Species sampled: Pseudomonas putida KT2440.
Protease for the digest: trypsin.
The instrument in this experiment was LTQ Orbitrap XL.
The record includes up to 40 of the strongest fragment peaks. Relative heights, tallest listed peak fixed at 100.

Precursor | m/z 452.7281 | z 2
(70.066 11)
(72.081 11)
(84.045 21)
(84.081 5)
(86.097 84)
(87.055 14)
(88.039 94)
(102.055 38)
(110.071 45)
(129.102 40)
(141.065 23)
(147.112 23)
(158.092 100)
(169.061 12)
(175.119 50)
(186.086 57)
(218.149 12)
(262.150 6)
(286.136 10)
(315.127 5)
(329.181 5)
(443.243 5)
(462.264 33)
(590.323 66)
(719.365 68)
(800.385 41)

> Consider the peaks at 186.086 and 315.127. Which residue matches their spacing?
Between the peaks lies a gap of 129.041, matching glutamate (E), for which the residue mass is 129.043.

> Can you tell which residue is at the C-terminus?
Arginine [R].

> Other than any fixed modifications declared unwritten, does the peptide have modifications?
The answer is no.

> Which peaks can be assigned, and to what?
175.119 [y1] | 262.150 [y2] | 462.264 [y4] | 590.323 [y5] | 719.365 [y6] | 186.086 [b2] | 315.127 [b3] | 169.061 [b2-17] | 87.055 [a1] | 158.092 [a2] | 329.181 [int. QSL] | 84.045 [imm E-18] | 86.097 [imm L/I] | 102.055 [imm E]

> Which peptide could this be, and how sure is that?
1) NAEQSLSR	99%

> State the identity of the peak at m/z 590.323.
m/z 590.323 is labelled y5, which refers to the last 5 residues (QSLSR), charge 1+.

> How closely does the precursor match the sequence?
The m/z should be 452.7278 in theory, so the error is +0.7 ppm.